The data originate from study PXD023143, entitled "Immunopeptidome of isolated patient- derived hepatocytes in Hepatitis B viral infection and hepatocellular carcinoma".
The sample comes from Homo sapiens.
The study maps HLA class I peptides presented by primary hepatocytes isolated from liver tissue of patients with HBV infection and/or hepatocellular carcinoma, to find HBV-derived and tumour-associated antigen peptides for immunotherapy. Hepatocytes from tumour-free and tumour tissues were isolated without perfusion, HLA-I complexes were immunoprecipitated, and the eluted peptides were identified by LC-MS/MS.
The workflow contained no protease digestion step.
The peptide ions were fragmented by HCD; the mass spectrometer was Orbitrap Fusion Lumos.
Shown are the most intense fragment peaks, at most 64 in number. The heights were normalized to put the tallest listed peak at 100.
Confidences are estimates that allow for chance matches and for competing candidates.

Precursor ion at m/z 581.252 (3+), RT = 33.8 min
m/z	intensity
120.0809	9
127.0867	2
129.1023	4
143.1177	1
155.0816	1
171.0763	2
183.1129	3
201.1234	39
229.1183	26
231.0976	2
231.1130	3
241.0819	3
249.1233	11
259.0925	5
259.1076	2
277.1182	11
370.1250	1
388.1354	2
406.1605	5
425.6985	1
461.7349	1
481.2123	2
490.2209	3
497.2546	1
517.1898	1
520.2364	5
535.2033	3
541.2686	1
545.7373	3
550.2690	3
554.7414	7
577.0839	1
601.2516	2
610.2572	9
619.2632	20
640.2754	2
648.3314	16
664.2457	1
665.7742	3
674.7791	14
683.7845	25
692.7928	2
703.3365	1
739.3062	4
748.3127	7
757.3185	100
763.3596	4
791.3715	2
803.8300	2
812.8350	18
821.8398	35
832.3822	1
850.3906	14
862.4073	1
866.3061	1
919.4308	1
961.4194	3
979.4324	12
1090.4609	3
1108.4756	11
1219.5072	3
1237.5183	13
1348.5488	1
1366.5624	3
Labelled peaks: 757.3185 (y12(2+)), 201.1234 (a2), 821.8398 (y13(2+)), 229.1183 (b2), 683.7845 (y11(2+)), 619.2632 (y10(2+)), 812.8350 (y13-18(2+)), 648.3314 (y5), 850.3906 (y7), 674.7791 (y11-18(2+)), 1237.5183 (y10), 979.4324 (y8), 249.1233 (internal EF-28), 1108.4756 (y9), 277.1182 (internal EF), 120.0809 (imm. F), 610.2572 (y10-18(2+)), 554.7414 (y9(2+)), 748.3127 (y12-18(2+)), 520.2364 (y4), 259.0925 (internal EE), 406.1605 (internal EFE), 763.3596 (y6), 535.2033 (internal EFEE), 1366.5624 (y11), 241.0819 (internal EE-18), 545.7373 (y9-18(2+)), 490.2209 (y8(2+)), 1219.5072 (y10-18), 961.4194 (y8-18), 1090.4609 (y9-18), 259.1076 (internal EF-18), 481.2123 (y8-18(2+)), 388.1354 (internal EEE), 231.0976 (internal EE-28), 425.6985 (y7(2+)), 832.3822 (y7-18), 370.1250 (internal EEE-18), 1348.5488 (y11-18)
Assignment: VEFEEEESDKRESE
Posterior probability: 0.99
Calculated mass: 1740.7326 Da
Intensity explained: 90%
Cleavages seen: 10 of 13
Protein's organism: Homo sapiens